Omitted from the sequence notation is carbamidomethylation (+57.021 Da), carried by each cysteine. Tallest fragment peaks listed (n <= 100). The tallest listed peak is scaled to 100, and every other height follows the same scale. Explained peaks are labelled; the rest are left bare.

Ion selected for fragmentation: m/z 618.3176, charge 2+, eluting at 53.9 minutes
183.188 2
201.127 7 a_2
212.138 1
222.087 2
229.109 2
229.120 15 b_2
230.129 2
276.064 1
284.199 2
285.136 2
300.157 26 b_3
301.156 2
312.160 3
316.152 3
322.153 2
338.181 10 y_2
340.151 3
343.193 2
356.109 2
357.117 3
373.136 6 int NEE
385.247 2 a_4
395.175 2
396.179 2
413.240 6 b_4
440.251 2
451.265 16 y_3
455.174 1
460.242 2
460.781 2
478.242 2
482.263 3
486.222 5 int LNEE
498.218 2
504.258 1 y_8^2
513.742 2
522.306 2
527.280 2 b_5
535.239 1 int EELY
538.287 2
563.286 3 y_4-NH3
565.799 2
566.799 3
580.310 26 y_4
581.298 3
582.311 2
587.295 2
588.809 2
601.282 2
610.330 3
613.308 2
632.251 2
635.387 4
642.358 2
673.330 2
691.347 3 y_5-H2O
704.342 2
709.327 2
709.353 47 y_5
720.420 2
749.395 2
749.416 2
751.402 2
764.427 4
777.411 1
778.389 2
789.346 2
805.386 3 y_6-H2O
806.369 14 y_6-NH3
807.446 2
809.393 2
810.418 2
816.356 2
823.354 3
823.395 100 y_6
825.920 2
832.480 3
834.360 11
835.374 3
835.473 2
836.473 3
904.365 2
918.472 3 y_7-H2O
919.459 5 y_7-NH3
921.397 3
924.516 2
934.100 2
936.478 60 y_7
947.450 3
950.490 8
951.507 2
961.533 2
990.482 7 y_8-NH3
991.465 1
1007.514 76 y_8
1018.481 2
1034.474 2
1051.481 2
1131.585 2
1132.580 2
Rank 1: DIALNEELYR - 99%
Mods: none
Chemical formula: C54H86N14O19
Calculated mass: 1234.6194 Da
Precursor mass error: +1.0 ppm
Bonds covered: 7 of 9
Measured neutral mass: 1234.621 Da
Residues whose order the peaks leave open: D1-I2, Y9-R10

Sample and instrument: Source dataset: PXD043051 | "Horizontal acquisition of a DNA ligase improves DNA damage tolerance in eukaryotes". In terms of species, the sample is from Adineta vaga. Sample conditions: material: whole animal soluble protein extract. Protease: trypsin. Mass spectrometer used: timsTOF Pro.